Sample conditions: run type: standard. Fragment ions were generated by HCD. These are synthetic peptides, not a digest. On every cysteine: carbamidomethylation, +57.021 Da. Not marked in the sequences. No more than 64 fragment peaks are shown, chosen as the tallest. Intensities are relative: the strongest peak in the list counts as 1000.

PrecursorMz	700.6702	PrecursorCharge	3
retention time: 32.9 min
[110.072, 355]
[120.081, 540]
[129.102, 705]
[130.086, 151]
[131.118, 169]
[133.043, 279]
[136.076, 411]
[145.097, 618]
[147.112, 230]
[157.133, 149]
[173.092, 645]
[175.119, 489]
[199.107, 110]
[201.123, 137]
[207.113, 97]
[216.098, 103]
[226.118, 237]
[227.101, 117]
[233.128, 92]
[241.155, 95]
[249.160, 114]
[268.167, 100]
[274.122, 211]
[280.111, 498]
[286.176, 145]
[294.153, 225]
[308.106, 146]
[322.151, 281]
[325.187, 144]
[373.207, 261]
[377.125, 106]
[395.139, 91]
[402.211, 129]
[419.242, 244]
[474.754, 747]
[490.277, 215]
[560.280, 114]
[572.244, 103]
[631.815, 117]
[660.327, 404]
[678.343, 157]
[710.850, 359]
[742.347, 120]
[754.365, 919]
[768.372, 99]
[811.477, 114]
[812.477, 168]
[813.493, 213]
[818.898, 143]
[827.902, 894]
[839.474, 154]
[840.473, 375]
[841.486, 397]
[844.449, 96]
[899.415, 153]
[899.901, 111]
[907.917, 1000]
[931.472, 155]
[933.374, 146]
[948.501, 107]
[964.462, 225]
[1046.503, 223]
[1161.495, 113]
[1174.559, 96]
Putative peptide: TAICFSTGAQDSSQRAPFR
How sure: 0.99
Modifications: only the fixed ones
Elemental formula: C88H138N28O30S
Theoretical neutral mass: 2098.9854 Da
Error: +1.6 ppm
Matched intensity: 60%
Backbone bonds with an ion: 11 of 18
Measured neutral mass: 2098.989 Da
Ion assignments: 120.08 -> F immonium, 133.04 -> C(cam) immonium, 145.10 -> a2, 173.09 -> b2, 175.12 -> y1, 216.10 -> internal SQ, 268.17 -> b3-18, 274.12 -> internal IC, 280.11 -> internal CF-28, 286.18 -> b3, 308.11 -> internal CF, 377.13 -> internal CFS-18, 395.14 -> internal CFS, 402.21 -> y3-17, 419.24 -> y3, 474.75 -> y8^2, 490.28 -> y4, 631.82 -> y11^2, 660.33 -> y12^2, 710.85 -> y13^2, 754.37 -> y14^2, 818.90 -> y15-18^2, 827.90 -> y15^2, 844.45 -> y7-17, 907.92 -> y16^2, 931.47 -> y8-17, 948.50 -> y8, 964.46 -> y17^2, 1046.50 -> y9-17, 1174.56 -> y10-17